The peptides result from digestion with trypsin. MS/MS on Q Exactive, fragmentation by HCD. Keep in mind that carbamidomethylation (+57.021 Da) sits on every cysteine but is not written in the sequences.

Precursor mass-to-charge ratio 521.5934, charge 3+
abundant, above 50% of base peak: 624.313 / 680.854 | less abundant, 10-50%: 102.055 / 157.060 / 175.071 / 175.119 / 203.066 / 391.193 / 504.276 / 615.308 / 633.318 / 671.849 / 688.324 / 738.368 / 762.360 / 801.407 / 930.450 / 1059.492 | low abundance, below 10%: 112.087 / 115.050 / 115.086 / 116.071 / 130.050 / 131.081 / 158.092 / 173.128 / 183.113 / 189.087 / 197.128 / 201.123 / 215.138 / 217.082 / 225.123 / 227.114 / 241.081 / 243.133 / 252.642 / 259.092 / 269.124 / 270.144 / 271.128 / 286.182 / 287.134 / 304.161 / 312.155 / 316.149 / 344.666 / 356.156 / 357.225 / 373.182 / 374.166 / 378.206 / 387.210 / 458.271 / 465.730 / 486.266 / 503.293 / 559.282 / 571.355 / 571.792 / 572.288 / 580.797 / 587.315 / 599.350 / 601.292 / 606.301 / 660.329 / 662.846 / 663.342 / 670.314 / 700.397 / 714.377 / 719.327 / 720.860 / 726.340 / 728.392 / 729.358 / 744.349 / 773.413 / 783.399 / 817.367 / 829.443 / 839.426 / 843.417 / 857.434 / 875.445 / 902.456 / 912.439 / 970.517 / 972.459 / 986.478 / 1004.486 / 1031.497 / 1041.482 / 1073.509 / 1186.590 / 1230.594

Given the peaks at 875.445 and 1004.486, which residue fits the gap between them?
The peaks are 129.041 apart, matching glutamate (E) with residue mass 129.043.

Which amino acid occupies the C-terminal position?
R, that is, arginine.

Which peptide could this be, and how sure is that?
SDLSRELEEISER
Confidence in the match: near certain, 99%

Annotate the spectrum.
680.854: y11++, 624.313: y10++, 391.193: y3, 633.318: y5, 504.276: y4, 203.066: b2, 615.308: y5-H2O, 738.368: y12++, 175.071: a2, 762.360: y6, 175.119: y1, 688.324: b6, 671.849: y11-H2O++, 1059.492: b9, 930.450: b8, 102.055: imm. E, 801.407: b7, 744.349: y6-H2O, 857.434: y7-H2O, 486.266: y4-H2O, 580.797: y9++, 660.329: a6, 374.166: y3-NH3, 773.413: a7, 1004.486: y8, 304.161: y2, 729.358: y12-H2O++, 201.123: internal LS, 875.445: y7, 670.314: b6-H2O, 1031.497: a9, 217.082: internal SE, 373.182: y3-H2O, 215.138: internal EL-CO, 559.282: b5, 158.092: y1-NH3, 902.456: a8, 316.149: b3, 243.133: internal EL, 1041.482: b9-H2O, 783.399: b7-H2O, 241.081: internal EE-H2O, 912.439: b8-H2O, 259.092: internal EE, 252.642: y4++, 344.666: b6++, 986.478: y8-H2O, 112.087: imm. R-NH3, 357.225: internal LSR, 225.123: internal EL-H2O, 287.134: y2-NH3, 572.288: y9-NH3++, 183.113: internal LS-H2O, 189.087: internal SE-CO, 571.792: y9-H2O++, 1230.594: y10-NH3, 173.128: internal LS-CO, 465.730: b8++